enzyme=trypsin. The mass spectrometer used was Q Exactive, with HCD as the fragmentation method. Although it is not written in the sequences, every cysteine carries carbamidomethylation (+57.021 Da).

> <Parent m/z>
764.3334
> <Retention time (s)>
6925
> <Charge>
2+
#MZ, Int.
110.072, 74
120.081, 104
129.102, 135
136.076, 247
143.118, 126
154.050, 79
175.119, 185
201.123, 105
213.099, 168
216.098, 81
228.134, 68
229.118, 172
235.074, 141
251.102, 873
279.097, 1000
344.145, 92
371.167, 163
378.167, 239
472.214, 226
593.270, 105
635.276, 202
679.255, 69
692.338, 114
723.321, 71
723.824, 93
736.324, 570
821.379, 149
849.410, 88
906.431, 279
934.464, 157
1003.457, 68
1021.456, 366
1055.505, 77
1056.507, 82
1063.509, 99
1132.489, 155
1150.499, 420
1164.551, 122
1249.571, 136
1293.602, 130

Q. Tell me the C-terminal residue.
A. Glycine, i.e. G.

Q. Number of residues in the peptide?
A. A total of 14 residues.

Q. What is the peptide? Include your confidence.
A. DYVEDGITYTGTHG
Certainty: almost certain, 99%

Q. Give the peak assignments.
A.
110.072 → immonium H
136.076 → immonium Y
201.123 → int(VE-CO)
213.099 → y2
229.118 → int(VE)
251.102 → a2
279.097 → b2
344.145 → int(VED)
371.167 → y4
378.167 → b3
472.214 → y5
635.276 → y6
679.255 → b6
736.324 → y7
849.410 → y8
906.431 → y9
1003.457 → y10-H2O
1021.456 → y10
1132.489 → y11-H2O
1150.499 → y11
1249.571 → y12

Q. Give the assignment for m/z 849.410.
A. The peak at m/z 849.410 is y8: the last 8 residues (ITYTGTHG), charge 1+.

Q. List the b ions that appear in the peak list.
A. b2, b3 and b6.

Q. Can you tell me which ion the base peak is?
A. The signal at m/z 279.097 is annotated b2: the first 2 residues (DY), charge 1+.

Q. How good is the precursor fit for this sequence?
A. Taking 764.3335 as the calculated m/z, the error equals -0.2 ppm.